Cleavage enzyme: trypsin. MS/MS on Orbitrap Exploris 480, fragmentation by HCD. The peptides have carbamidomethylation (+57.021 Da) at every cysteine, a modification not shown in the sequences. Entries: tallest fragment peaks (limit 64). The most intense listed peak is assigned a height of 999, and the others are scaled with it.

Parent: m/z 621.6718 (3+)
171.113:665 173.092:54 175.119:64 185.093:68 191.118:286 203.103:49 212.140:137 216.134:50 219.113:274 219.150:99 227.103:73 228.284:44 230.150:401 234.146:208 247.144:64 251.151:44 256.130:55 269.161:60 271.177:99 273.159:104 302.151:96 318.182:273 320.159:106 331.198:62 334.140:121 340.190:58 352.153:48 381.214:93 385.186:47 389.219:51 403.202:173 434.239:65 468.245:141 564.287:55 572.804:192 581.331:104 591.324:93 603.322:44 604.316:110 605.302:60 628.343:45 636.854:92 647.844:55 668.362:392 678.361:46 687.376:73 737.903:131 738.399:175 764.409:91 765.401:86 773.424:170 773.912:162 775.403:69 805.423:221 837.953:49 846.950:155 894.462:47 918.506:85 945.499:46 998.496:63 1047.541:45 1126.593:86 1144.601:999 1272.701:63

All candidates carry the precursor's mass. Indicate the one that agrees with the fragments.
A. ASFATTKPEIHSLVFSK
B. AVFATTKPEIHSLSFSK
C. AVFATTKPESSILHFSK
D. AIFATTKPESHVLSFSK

B; AVFATTKPEIHSLSFSK. Matched ions (b and y): 2 for A, 20 for B, 17 for C and 4 for D.

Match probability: 99%
Interpreted peaks: y10 (1144.601), b2 (171.113), TK internal (230.150), y6 (668.362), FA-CO internal (191.118), FA internal (219.113), b3 (318.182), y7 (805.423), y2 (234.146), y10²⁺ (572.804), y13²⁺ isotope (738.399), y14²⁺ (773.424), y15²⁺ (846.950), y4 (468.245), TK-H2O internal (212.140), y13²⁺ (737.903), FAT internal (320.159), y5 (581.331), VF-CO internal (219.150), FAT-H2O internal (302.151), y3 (381.214), y11²⁺ (636.854), y14-H2O²⁺ (764.409), y10-H2O (1126.593), y8 (918.506), PE internal (227.103), y12²⁺ (687.376), TT-H2O internal (185.093), VF internal (247.144), y11 (1272.701), TTK internal (331.198), PEI internal (340.190), y10-NH3²⁺ (564.287), AT internal (173.092), b4 (389.219), y2-H2O (216.134), y15-H2O²⁺ (837.953), TT internal (203.103), b9 (945.499), y11-NH3²⁺ (628.343), y9 (1047.541), IH internal (251.151)